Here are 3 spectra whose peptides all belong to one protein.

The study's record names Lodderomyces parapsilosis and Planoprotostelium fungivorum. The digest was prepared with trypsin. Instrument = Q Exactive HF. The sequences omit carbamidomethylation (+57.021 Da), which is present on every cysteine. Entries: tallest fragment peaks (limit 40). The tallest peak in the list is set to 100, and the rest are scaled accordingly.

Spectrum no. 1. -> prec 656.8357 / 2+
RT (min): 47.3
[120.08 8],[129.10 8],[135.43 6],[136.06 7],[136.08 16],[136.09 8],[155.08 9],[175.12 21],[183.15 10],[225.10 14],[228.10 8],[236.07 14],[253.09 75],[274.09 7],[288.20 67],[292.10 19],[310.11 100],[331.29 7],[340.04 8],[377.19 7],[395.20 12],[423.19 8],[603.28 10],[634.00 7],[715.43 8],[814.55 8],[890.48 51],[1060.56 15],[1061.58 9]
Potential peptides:
1) DHGLPLYNDIR	0.99
Assignments:
Imm-Y: 136.08
y1: 175.12
a2: 225.10
b2: 253.09
y2: 288.20
b3-H2O: 292.10
b3: 310.11
a4: 395.20
b4: 423.19
int(PLYND): 603.28
y7: 890.48

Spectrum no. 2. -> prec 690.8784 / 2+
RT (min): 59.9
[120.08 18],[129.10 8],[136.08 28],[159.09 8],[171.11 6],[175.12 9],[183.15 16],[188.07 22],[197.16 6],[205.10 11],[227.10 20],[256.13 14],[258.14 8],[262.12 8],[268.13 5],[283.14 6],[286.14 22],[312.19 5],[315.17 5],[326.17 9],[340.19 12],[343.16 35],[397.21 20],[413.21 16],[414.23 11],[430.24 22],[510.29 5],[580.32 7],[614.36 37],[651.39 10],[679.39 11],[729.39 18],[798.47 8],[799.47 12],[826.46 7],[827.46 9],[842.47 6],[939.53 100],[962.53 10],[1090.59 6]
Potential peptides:
1) DGLGVPIDALPSAR	0.99
Assignments:
int(GL): 171.11
y1: 175.12
int(PSA): 256.13
a3: 258.14
b3-H2O: 268.13
b3: 286.14
a4: 315.17
int(PID): 326.17
b4: 343.16
int(PIDA): 397.21
y4-NH3: 413.21
y4: 430.24
int(PIDAL): 510.29
y6: 614.36
y7: 729.39
y8: 842.47
y9: 939.53

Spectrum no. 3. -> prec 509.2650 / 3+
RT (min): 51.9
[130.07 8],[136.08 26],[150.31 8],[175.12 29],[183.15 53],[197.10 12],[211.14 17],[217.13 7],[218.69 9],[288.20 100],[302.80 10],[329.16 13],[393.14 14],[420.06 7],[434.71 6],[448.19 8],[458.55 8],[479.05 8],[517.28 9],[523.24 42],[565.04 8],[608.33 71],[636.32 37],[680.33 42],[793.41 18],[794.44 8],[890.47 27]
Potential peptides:
1) GRDHGLPLYNDIR	0.99
Assignments:
Imm-Y: 136.08
y1: 175.12
int(LP-CO): 183.15
b2-NH3: 197.10
int(LP): 211.14
y2: 288.20
b3: 329.16
int(YND): 393.14
y4: 517.28
b5: 523.24
a6: 608.33
b6: 636.32
y5: 680.33
y6: 793.41
y7: 890.47

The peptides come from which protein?
Peroxidase (PROFUN_02873, A0A2P6NRY4, Planoprotostelium fungivorum).

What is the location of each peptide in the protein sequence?
DGLGVPIDALPSAR (137-150), GRDHGLPLYNDIR (485-497), DHGLPLYNDIR (487-497).

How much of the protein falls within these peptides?
The peptides include 27 of the 850 residues of the protein (3%).